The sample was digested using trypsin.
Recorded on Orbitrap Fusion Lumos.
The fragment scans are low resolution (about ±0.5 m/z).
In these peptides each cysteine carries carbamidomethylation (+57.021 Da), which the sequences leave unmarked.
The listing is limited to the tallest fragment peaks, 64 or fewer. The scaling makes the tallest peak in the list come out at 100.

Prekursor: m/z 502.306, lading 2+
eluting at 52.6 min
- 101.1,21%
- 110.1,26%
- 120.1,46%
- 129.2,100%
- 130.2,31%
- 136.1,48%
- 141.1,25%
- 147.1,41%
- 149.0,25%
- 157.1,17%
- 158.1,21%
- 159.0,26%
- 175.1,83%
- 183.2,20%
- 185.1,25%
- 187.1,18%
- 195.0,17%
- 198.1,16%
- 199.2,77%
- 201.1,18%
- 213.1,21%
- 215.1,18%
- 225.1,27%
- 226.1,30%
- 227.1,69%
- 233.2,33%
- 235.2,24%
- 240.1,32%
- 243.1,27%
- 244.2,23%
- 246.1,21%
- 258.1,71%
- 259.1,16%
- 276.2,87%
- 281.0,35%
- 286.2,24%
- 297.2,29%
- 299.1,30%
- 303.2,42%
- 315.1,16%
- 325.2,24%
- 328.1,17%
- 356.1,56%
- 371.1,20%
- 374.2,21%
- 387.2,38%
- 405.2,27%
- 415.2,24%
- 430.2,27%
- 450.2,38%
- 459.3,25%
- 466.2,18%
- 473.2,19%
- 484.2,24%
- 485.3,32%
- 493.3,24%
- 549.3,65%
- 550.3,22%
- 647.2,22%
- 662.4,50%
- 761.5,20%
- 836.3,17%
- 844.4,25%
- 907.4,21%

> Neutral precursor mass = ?
In daltons, 1002.597, from (m/z − 1.00728) × 2.

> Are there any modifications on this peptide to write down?
No, nothing to report.

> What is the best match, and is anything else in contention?
QNVIVFKR
Assignment confidence: secure, 99%

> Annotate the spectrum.
101.1 (a1) | 120.1 (immonium F) | 157.1 (y1-H2O) | 158.1 (y1-NH3) | 175.1 (y1) | 215.1 (a2) | 225.1 (b2-H2O) | 226.1 (b2-NH3) | 243.1 (b2) | 286.2 (y2-NH3) | 303.2 (y2) | 325.2 (b3-NH3) | 450.2 (y3) | 493.3 (precursor-H2O++) | 549.3 (y4) | 550.3 (y4 13C) | 662.4 (y5) | 761.5 (y6)

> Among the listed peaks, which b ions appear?
b2.

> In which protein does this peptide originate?
NAD(P) transhydrogenase subunit beta (pntB, P0AB69), residues 418 to 425.